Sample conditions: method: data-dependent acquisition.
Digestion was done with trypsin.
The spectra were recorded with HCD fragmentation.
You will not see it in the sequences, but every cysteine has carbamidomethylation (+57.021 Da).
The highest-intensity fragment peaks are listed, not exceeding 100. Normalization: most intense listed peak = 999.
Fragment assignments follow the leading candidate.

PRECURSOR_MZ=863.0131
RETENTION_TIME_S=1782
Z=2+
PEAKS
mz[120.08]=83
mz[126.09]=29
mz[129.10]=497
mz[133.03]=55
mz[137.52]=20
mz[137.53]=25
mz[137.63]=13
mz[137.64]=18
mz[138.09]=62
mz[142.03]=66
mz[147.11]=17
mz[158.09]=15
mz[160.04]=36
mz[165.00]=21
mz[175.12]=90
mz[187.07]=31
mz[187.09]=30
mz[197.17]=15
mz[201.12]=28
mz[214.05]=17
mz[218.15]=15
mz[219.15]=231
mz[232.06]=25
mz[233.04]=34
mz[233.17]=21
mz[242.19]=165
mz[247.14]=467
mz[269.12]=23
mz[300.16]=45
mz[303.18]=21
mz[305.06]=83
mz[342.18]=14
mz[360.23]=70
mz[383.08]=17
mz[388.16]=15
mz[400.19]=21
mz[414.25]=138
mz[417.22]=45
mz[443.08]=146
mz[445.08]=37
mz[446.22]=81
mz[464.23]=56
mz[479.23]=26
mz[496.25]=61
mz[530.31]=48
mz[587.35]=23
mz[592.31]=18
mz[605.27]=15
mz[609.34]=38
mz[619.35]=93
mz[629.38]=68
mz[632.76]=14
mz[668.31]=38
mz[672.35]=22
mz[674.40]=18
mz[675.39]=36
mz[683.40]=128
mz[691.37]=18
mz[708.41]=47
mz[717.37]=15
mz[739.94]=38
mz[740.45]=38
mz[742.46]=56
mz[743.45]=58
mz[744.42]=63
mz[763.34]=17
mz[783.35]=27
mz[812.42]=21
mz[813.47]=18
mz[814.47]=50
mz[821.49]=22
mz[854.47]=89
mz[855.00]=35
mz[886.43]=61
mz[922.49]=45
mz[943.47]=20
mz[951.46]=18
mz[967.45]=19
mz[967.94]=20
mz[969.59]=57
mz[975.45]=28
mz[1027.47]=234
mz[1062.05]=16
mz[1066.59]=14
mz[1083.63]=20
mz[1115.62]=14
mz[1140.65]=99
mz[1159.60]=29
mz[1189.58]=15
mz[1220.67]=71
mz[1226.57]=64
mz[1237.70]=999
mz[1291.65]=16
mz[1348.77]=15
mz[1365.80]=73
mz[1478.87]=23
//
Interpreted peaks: 175.12 = y1, 303.18 = y2, 417.22 = y3, 530.31 = y4, 629.38 = y5, 742.46 = y6, 969.59 = y8, 1083.63 = y9, 1140.65 = y10, 1237.70 = y11, 619.35 = y11^2, 1365.80 = y12, 683.40 = y12^2, 1478.87 = y13, 739.94 = y13^2, 247.14 = b2, 360.23 = b3, 813.47 = b8, 158.09 = y1-NH3, 400.19 = y3-NH3, 1066.59 = y9-NH3, 1220.67 = y11-NH3, 1348.77 = y12-NH3, 219.15 = a2, 242.19 = int(IK), 269.12 = int(PGN), 342.18 = int(NGK(ac)), 496.25 = int(PGNGK(ac)), 609.34 = int(PGNGK(ac)I), 120.08 = immonium F, 126.09 = immonium K(ac)-NH3, 740.45 = y13^2 13C
Putative IDs:
1) VFIKPGNGK(ac)IVINQR, fairly high, 85%
Elemental formula: C79H133N23O20
Calculated monoisotopic mass: 1724.0097 Da
Mass error: +1.1 ppm
Matched intensity: 52%
Bond coverage: 13 of 14
Observed mass: 1724.012 Da
Residues the ladder does not order: V1-F2